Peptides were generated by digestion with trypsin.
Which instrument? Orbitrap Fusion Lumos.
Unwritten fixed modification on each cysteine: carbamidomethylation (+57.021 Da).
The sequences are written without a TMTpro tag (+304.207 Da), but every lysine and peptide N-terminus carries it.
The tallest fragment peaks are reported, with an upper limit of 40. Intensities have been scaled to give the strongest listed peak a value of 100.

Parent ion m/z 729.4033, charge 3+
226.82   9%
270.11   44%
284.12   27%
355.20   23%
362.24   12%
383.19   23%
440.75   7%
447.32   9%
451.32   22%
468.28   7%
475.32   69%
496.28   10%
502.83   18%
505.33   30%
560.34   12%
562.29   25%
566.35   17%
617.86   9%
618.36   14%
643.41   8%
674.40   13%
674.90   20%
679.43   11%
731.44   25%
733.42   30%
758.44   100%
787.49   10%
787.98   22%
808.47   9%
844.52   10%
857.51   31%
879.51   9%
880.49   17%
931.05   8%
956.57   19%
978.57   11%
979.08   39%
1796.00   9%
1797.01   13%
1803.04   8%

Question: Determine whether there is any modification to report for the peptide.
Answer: Yes, the peptide carries deamidation on N13.

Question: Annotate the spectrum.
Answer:
733.42 b4
505.33 b2
451.32 y1
880.49 b5
566.35 y2
679.43 y3
808.47 y4
879.51 y5

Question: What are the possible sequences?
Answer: TVPMFNEALAELN[+0.9840]K (99%)

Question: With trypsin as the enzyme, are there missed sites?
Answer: Missed cleavages: none.

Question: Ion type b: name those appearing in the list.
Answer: b2, b4 and b5.